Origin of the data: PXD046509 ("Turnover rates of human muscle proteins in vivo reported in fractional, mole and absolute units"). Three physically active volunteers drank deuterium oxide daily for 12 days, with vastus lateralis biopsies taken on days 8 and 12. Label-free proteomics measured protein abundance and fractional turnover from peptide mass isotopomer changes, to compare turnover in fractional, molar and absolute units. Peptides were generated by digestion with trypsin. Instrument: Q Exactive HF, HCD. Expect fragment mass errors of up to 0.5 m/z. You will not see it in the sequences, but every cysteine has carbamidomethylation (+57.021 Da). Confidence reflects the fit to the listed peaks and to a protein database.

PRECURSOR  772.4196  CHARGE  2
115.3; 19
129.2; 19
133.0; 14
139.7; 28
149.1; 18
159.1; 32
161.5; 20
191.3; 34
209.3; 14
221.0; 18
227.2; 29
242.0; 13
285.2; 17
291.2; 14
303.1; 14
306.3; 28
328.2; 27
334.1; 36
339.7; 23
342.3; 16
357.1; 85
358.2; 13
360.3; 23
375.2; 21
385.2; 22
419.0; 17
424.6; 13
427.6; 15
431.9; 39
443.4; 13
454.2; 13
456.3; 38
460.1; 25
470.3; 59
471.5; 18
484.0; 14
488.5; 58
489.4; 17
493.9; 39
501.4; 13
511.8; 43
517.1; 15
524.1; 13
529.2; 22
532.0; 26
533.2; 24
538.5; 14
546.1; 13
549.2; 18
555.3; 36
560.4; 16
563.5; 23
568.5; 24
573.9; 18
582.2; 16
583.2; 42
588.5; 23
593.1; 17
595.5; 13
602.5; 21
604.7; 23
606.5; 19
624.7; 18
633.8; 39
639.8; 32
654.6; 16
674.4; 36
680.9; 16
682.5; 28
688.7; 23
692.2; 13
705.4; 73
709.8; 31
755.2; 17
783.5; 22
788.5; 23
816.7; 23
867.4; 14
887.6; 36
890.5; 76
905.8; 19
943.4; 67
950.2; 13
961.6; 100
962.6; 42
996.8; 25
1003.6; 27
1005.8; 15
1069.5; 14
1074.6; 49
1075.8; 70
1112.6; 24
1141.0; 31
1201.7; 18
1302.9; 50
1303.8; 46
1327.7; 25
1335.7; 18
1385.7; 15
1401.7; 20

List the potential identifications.
[Carbamyl]-VVDLLATDADIISR
Assignment confidence: fairly confident

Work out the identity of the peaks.
| m/z | ion |
|---|---|
| 961.6 | y9+ |
| 357.1 | b3+ |
| 890.5 | y8+ |
| 470.3 | b4+ |
| 488.5 | y4+ |
| 1302.9 | y12+ |
| 1074.6 | y10+ |
| 1303.8 | y12+ isotope |
| 583.2 | b5+ |
| 962.6 | y9+ isotope |
| 674.4 | y6+ |
| 375.2 | y3+ |
| 1401.7 | y13+ |
| 471.5 | b4+ isotope |
| 489.4 | y4+ isotope |
| 654.6 | b6+ |
| 358.2 | b3+ isotope |
| 242.0 | b2+ |

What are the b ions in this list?
b2, b3, b4, b5 and b6.

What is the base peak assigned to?
The signal at m/z 961.6 is annotated y9+: the last 9 residues (ATDADIISR), charge 1+.